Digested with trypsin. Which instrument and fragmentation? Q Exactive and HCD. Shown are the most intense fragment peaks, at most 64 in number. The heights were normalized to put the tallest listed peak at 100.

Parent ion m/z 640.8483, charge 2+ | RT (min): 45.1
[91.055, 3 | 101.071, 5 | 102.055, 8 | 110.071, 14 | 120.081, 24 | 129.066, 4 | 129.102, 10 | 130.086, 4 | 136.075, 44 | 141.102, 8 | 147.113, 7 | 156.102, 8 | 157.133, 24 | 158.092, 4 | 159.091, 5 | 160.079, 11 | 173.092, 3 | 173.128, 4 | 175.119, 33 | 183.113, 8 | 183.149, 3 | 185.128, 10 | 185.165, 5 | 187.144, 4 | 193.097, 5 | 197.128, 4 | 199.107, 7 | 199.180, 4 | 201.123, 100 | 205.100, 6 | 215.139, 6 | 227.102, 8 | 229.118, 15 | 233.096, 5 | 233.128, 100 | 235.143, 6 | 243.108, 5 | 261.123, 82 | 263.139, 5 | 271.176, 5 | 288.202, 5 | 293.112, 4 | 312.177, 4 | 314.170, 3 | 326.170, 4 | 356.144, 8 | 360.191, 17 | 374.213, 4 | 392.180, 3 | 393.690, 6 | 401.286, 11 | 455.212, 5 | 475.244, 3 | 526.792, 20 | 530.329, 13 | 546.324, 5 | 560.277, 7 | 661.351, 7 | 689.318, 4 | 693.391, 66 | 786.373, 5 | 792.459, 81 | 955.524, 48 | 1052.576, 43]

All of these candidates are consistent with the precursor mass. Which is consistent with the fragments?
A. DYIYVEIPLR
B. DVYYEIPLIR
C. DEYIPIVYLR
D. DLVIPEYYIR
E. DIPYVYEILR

Which one? E, DIPYVYEILR.

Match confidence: very high
Peaks accounted for: 233.128: int PY-CO, 201.123: a(2), 261.123: int PY, 792.459: y(6), 693.391: y(5), 955.524: y(7), 136.075: imm. Y, 1052.576: y(8), 175.119: y(1), 526.792: y(8)^2, 360.191: int PYV, 229.118: b(2), 530.329: y(4), 401.286: y(3), 102.055: imm. E, 235.143: int YV-CO, 263.139: int YV, 288.202: y(2), 271.176: y(2)-NH3, 158.092: y(1)-NH3, 326.170: b(3), 293.112: int YE, 392.180: int VYE